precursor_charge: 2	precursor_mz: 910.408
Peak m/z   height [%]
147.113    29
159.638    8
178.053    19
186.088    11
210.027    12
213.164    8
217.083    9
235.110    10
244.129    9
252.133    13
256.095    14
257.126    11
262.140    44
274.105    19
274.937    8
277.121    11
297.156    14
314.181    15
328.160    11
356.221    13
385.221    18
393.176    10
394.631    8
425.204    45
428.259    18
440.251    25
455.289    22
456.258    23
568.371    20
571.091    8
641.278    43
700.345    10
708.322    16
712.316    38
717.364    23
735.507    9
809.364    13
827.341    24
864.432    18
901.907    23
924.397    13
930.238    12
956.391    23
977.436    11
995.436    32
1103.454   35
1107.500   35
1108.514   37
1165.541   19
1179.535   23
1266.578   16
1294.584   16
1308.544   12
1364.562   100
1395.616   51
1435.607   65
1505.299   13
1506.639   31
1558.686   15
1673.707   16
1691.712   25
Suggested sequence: KGQAAGGFFEDASEYDK - 99%
Modified residues: none; Elemental formula: C80H114N20O29; Calculated monoisotopic mass: 1818.8061 Da; Matched intensity: 70%; Species: Mus musculus; Measured neutral mass: 1818.801 Da; Order not fixed by the main ion series: G2-Q3, G6-F8
Marked peaks:
y(12)	1364.562
y(13)	1435.607
b(14)	1395.616
y(3)	425.204
y(2)	262.140
y(5)	641.278
y(6)	712.316
b(11)	1108.514
y(9)	1103.454
y(14)	1506.639
y(1)	147.113
y(16)	1691.712
y(7)	827.341
y(8)	956.391
b(5)	456.258
b(12)	1179.535
b(8)	717.364
parent-17^2+	901.907
DAS internal	274.105
a(5)	428.259
b(9)	864.432
b(4)	385.221
b(16)	1673.707
b(13)	1266.578
b(15)	1558.686
b(3)	314.181
DAS-18 internal	256.095
b(3)-17	297.156
GQA internal	257.126
GQ internal	186.088
GQAA internal	328.160
FE internal	277.121
b(8)-17	700.345
SE internal	217.083
y(2)-18	244.129

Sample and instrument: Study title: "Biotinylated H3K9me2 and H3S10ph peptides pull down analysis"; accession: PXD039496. The sample under study is from Mus musculus. Experimental condition: strain: EGFP-SSC cell line; material: spermatogonial stem cell lysate; treatment: H3K9me2 peptide bait; time: 48 h differentiation co-culture; extract: biotin-streptavidin peptide pull-down, on-bead digest. The proteins were cleaved with trypsin. The instrument was Orbitrap Fusion Lumos. The peak lists were processed by MaxQuant, which moves fragments of known charge to their 1+ m/z.